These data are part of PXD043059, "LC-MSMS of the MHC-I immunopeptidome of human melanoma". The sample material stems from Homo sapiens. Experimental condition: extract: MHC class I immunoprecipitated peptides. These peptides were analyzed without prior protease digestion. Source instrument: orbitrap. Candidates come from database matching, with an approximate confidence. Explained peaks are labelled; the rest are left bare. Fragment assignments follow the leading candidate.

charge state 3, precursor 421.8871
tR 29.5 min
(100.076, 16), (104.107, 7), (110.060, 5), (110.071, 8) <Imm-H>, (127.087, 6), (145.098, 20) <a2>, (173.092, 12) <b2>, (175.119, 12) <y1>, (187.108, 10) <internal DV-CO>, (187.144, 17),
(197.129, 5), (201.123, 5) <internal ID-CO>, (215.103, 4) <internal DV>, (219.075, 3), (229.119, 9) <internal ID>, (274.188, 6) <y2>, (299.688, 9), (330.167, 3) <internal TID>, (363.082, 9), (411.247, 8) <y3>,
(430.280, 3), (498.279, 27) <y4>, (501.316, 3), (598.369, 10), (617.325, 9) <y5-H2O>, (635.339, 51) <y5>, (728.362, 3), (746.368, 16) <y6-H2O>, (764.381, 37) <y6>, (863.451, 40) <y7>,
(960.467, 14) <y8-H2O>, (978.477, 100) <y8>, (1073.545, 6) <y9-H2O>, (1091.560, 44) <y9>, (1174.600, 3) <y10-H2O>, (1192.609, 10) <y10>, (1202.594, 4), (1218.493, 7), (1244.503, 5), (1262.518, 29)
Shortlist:
1. ATIDVEHSHVR (prob. 99%)
Elemental formula: C53H86N18O18; Theoretical neutral mass: 1262.6367 Da; Cleavages seen: 10 of 10; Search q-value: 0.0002; Protein match: Ras-related GTP-binding protein A (RRAGA, Q7L523); Taxon: Homo sapiens; Measured neutral mass: 1262.639 Da